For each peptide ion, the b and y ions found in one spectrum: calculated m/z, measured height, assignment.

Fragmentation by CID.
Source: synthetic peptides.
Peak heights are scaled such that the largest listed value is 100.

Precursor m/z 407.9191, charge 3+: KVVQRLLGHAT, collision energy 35
191.103/5.2 [y2] 228.171/1.7 [b2] 362.745/27.6 [b6++] 385.183/3.4 [y4] 447.798/1.7 [b8++]
448.259/5.2 [y8++] 498.267/41.4 [y5] 516.327/55.2 [b9++] 547.327/100.0 [y10++] 551.846/15.5 [b10++]

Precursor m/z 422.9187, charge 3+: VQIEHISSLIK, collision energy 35
147.113/1.0 [y1] 228.134/11.0 [b2] 304.164/2.0 [b5++] 330.718/2.0 [y6++] 360.706/1.0 [b6++]
399.248/9.0 [y7++] 460.313/1.0 [y4] 463.769/4.0 [y8++] 504.280/1.0 [b9++] 520.311/100.0 [y9++]
547.345/6.0 [y5] 584.340/14.0 [y10++] 607.320/3.0 [b5] 660.429/3.0 [y6] 797.488/1.0 [y7]

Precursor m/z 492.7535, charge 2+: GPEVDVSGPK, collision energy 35
147.113/2.8 [y1] 155.081/13.9 [b2] 244.166/5.6 [y2] 284.124/43.1 [b3] 301.187/30.6 [y3]
383.193/25.0 [b4] 388.219/22.2 [y4] 464.243/23.6 [y9++] 487.287/25.0 [y5] 498.219/1.4 [b5]
597.288/8.3 [b6] 602.314/100.0 [y6] 684.320/22.2 [b7] 701.383/77.8 [y7] 741.341/4.2 [b8]
830.425/38.9 [y8] 838.394/5.6 [b9]

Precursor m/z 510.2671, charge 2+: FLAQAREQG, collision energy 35
204.098/5.0 [y2] 261.160/39.0 [b2] 280.643/2.0 [y5++] 332.197/29.0 [b3] 333.140/9.0 [y3]
344.200/2.0 [b6++] 380.191/22.0 [y7++] 408.722/6.0 [b7++] 436.733/26.0 [y8++] 460.255/14.0 [b4]
472.751/88.0 [b8++] 489.242/28.0 [y4] 531.293/8.0 [b5] 560.279/34.0 [y5] 687.394/10.0 [b6]
688.337/34.0 [y6] 759.374/100.0 [y7] 816.436/8.0 [b7] 872.458/2.0 [y8]

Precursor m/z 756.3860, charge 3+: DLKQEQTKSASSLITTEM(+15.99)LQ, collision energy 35
260.160/4.0 [y2] 407.196/3.0 [y3] 536.238/3.0 [y4] 565.296/3.0 [b10++] 608.812/4.0 [b11++]
614.314/2.0 [b5] 637.286/9.0 [y5] 652.328/4.0 [b12++] 708.870/21.0 [b13++] 712.869/2.0 [y13++]
738.334/42.0 [y6] 742.373/6.0 [b6] 765.412/11.0 [b14++] 815.936/13.0 [b15++] 827.422/1.0 [y15++]
843.421/3.0 [b7] 851.418/10.0 [y7] 866.460/13.0 [b16++] 930.981/15.0 [b17++] 955.972/2.0 [y17++]
964.502/2.0 [y8] 971.516/2.0 [b8] 1004.499/51.0 [b18++] 1020.020/3.0 [y18++] 1051.534/10.0 [y9]
1061.041/100.0 [b19++] 1138.566/2.0 [y10]

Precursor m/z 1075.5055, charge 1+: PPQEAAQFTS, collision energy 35
323.171/17.0 [b3] 452.214/59.0 [b4] 482.225/2.0 [y4] 523.251/47.0 [b5] 553.262/2.0 [y5]
594.288/63.0 [b6] 624.299/3.0 [y6] 722.347/100.0 [b7] 753.341/3.0 [y7] 869.415/95.0 [b8]
881.400/13.0 [y8] 970.463/62.0 [b9] 978.453/29.0 [y9]

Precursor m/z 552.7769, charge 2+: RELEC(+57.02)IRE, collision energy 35
286.151/7.0 [b2] 304.162/4.0 [y2] 344.658/2.0 [b5++] 399.235/8.0 [b3] 417.246/5.0 [y3]
474.726/5.0 [y7++] 479.250/100.0 [b7++] 528.278/41.0 [b4] 577.276/32.0 [y4] 688.308/25.0 [b5]
706.319/8.0 [y5] 801.392/31.0 [b6] 819.403/27.0 [y6] 948.445/20.0 [y7]